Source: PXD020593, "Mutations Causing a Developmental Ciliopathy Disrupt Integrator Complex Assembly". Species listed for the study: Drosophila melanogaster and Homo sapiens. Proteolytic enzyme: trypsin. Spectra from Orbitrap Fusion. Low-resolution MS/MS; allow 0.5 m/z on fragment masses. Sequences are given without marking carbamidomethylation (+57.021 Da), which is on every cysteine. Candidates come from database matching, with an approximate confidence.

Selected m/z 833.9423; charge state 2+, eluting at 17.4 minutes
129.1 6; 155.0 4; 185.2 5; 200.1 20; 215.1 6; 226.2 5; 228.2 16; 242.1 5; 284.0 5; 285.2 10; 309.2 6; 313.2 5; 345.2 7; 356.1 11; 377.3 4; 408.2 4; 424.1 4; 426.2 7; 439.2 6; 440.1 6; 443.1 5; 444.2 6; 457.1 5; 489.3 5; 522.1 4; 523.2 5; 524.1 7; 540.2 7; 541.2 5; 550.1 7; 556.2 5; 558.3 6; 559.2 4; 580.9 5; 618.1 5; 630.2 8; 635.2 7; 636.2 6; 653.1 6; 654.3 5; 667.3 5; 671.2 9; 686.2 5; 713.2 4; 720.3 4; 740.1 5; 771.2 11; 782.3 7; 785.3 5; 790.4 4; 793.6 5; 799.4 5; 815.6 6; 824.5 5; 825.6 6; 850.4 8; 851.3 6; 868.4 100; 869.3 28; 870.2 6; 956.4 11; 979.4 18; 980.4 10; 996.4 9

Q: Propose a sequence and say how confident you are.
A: NIGATTLQPPQNSPTK [firm, 99%]

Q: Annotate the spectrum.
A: y3 at 345.2; y7 at 771.2; y8 at 868.4; y9 at 996.4; b2 at 228.2; b3 at 285.2; b4 at 356.1; b5 at 457.1; b6 at 558.3; b7 at 671.2; b8 at 799.4; y1-H2O at 129.1; y8-H2O at 850.4; y9-NH3 at 979.4; b5-H2O at 439.2; b5-NH3 at 440.1; b6-H2O at 540.2; b7-NH3 at 654.3; b8-NH3 at 782.3; a2 at 200.1; y8 isotope at 869.3; y9-NH3 isotope at 980.4

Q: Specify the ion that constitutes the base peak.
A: m/z 868.4 = y8; the last 8 residues (PPQNSPTK), charge 1+.

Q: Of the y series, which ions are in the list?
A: y3, y7, y8 and y9.

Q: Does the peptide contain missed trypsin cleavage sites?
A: There are none.

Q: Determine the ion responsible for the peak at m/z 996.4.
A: The peak at m/z 996.4 is y9: the last 9 residues (QPPQNSPTK), charge 1+.